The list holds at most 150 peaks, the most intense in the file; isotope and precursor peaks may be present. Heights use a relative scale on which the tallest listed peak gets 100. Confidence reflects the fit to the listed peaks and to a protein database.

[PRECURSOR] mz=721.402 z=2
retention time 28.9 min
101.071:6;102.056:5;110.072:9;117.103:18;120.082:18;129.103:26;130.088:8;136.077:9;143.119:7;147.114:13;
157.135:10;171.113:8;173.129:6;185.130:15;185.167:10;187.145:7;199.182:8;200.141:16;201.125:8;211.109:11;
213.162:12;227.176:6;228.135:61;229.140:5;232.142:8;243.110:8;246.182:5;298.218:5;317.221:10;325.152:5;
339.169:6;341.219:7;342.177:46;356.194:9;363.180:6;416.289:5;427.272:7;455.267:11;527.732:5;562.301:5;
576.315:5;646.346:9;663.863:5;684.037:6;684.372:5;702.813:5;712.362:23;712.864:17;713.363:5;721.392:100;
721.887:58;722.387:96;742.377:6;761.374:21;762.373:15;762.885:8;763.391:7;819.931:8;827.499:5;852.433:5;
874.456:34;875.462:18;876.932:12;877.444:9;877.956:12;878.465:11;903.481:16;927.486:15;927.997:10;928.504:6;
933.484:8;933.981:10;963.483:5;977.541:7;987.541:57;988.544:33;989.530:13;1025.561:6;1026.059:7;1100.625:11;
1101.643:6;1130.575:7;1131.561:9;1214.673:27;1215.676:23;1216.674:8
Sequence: VQNILIDDDVAVK 0.99
Modified residues: none; Monoisotopic mass: 1440.7824 Da; Share of listed intensity explained: 44%; Bonds covered: 10 of 12; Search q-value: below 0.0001; Protein: Dihydroxyacetone kinase subunit DhaK (C3Y92_15460, A0A4P6HQT4); Protein positions: 127-139; Neutral mass: 1440.789 Da; Residues the ladder does not order: V1-Q2
Identified fragments: 147.114 y1 | 246.182 y2 | 317.221 y3 | 416.289 y4 | 646.346 y6 | 761.374 y7 | 874.456 y8 | 987.541 y9 | 1100.625 y10 | 1214.673 y11 | 228.135 b2 | 342.177 b3 | 455.267 b4 | 129.103 y1-H2O | 130.088 y1-NH3 | 211.109 b2-NH3 | 325.152 b3-NH3 | 200.141 a2 | 427.272 a4 | 143.119 VA-CO internal | 171.113 VA internal | 199.182 IL-CO internal | 227.176 IL internal | 243.110 QN internal | 341.219 NIL internal | 356.194 QNI internal | 101.071 immonium Q | 229.140 b2 13C | 762.373 y7 13C | 875.462 y8 13C | 988.544 y9 13C | 1215.676 y11 13C | 1216.674 y11 13C2

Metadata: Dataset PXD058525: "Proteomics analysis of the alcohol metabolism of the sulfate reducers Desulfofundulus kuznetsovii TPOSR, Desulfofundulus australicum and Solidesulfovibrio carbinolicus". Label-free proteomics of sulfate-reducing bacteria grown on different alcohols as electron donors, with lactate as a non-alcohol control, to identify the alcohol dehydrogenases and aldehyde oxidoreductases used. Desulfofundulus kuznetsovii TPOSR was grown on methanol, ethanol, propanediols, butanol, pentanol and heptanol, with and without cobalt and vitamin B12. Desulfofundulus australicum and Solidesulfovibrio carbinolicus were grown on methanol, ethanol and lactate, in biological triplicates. Sample conditions: material: cells; genotype: wild type; treatment: electron donor: methanol; dose: 20 mM; medium: sulfate basal medium with cobalt and vitamin B12; time: mid-exponential phase. The digestion used trypsin. Run on Orbitrap Exploris 480, fragmented with HCD.